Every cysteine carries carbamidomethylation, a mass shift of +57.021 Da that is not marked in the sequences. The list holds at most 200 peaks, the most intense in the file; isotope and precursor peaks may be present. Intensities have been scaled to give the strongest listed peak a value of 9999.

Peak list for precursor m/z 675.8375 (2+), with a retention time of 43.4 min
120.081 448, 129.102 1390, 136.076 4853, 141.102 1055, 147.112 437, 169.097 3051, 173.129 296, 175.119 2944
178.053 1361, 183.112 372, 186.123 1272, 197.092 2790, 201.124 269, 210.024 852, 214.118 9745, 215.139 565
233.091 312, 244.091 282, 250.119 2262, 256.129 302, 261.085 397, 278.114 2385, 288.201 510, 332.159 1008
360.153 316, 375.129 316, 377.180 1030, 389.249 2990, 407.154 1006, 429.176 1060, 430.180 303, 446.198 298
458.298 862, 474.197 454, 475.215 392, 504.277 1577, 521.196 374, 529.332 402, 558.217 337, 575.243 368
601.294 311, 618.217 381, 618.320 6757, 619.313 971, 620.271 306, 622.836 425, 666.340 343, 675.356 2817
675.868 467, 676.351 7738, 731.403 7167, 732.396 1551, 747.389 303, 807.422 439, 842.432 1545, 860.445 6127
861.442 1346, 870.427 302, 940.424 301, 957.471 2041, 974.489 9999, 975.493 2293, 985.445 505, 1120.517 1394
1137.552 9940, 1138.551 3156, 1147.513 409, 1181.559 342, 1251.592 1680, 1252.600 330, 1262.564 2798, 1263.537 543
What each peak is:
- 136.076: immonium Y
- 175.119: y1
- 186.123: a2
- 197.092: b2-NH3
- 214.118: b2
- 215.139: int. TI
- 244.091: int. NE
- 250.119: int. NY-CO
- 278.114: int. NY
- 288.201: y2
- 360.153: b3-NH3
- 377.180: b3
- 389.249: y3
- 407.154: int. YNE
- 474.197: b4-NH3
- 504.277: y4
- 521.196: int. NYNE
- 601.294: y5-NH3
- 618.320: y5
- 620.271: b5
- 731.403: y6
- 842.432: y7-H2O
- 860.445: y7
- 861.442: y7 iso1
- 974.489: y8
- 975.493: y8 iso1
- 1120.517: y9-NH3
- 1137.552: y9
- 1138.551: y9 iso1
- 1251.592: y10
- 1252.600: y10 iso1
Proposed peptides:
1) VNYNELNDTIR	very strong, 99%
Monoisotopic mass: 1349.6575 Da
Error: +2.1 ppm
Explained intensity: 69%
Cleavages seen: 10 of 10
Measured neutral mass: 1349.660 Da
Residues whose order the peaks leave open: none

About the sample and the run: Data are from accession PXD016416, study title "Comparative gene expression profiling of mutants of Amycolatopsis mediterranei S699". Origin (species): Amycolatopsis mediterranei S699. Experimental condition: material: cells. Digestion: trypsin. Acquisition instrument: Q Exactive.